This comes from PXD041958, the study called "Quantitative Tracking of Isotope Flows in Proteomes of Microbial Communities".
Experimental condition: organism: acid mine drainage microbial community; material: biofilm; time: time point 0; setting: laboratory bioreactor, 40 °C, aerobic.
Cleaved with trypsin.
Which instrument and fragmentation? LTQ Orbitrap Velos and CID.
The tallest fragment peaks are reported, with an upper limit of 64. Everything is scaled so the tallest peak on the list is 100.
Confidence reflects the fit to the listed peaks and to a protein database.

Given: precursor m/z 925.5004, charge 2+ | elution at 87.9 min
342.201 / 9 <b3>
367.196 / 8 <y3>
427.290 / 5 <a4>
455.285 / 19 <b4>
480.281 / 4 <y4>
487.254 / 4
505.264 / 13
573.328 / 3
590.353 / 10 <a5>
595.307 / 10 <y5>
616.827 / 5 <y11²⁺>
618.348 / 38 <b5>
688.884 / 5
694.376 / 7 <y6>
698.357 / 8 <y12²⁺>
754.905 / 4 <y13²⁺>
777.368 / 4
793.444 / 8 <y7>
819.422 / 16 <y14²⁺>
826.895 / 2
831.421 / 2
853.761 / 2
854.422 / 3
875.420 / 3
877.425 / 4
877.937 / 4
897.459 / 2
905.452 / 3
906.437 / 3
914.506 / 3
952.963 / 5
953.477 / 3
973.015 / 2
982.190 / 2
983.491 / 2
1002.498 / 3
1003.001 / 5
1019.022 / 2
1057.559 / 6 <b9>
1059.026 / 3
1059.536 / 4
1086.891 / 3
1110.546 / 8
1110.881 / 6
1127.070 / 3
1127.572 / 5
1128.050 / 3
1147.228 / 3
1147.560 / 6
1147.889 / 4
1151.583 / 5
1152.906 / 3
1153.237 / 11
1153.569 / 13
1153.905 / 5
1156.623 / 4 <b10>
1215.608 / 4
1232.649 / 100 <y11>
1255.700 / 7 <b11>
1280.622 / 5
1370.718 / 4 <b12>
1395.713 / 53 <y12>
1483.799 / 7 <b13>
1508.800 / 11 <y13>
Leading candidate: VIEIYPNEVVVDIGYK (confidence 99%)
Molecular formula: C87H136N18O26
Calculated mass: 1848.9873 Da
Matched intensity: 65%
Neutral mass: 1848.986 Da
Stretches of unproven order: V1-I2, P6-V9, G14-K16